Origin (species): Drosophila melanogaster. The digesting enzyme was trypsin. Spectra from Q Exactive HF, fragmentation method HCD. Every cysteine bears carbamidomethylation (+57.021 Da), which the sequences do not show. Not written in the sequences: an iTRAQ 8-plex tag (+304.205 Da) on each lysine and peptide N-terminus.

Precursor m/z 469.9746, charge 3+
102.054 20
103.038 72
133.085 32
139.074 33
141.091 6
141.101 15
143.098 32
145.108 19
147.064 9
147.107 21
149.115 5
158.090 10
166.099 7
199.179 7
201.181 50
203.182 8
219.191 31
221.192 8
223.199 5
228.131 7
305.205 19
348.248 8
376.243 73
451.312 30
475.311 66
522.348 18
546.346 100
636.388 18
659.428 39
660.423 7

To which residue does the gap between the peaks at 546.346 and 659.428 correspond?
The separation is 113.082, consistent with leucine or isoleucine (L/I) at residue mass 113.084.

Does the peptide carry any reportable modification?
No, there is none to report.

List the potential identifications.
AVALLNAK
Probability correct: 99%

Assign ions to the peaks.
451.312	y1
522.348	y2
636.388	y3
376.243	b1
475.311	b2
546.346	b3
659.428	b4
348.248	a1
228.131	LN internal
305.205	cleaved tag

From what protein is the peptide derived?
IP17216p (RpL23a, A1A6X4), residues 128 to 135.

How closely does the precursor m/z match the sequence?
A theoretical m/z of 469.9763 puts the error at -3.6 ppm.

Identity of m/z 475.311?
The signal at m/z 475.311 is annotated b2: the first 2 residues (AV), charge 1+.